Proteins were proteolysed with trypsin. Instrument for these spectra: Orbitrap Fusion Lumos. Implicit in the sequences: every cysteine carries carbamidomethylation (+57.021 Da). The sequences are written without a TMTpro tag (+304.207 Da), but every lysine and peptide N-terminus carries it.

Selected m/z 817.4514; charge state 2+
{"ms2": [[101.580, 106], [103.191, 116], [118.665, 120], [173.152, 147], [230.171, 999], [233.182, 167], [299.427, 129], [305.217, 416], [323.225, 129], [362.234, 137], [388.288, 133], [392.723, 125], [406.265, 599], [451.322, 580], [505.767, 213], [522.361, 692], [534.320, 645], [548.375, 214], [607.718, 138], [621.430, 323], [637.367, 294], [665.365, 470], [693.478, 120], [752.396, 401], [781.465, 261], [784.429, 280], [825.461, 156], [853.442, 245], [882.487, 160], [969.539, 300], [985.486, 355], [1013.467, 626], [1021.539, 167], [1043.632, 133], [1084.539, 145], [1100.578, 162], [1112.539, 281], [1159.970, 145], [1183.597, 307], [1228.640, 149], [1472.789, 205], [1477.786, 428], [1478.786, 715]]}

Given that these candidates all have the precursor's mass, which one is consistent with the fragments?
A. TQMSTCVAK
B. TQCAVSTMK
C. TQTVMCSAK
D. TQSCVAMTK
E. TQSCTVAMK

Select A (TQMSTCVAK). Count the b and y ions that match: 15 for A, 6 for B, 8 for C, 6 for D and 6 for E.

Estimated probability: 0.99
Fragment annotation: whole tag (305.217), b(1) (406.265), y(1) (451.322), y(2) (522.361), b(2) (534.320), y(3) (621.430), a(3) (637.367), b(3) (665.365), b(4) (752.396), y(4) (781.465), b(5) (853.442), y(6) (969.539), a(6) (985.486), b(6) (1013.467), y(7) (1100.578), b(7) (1112.539), b(8) (1183.597), y(8) (1228.640)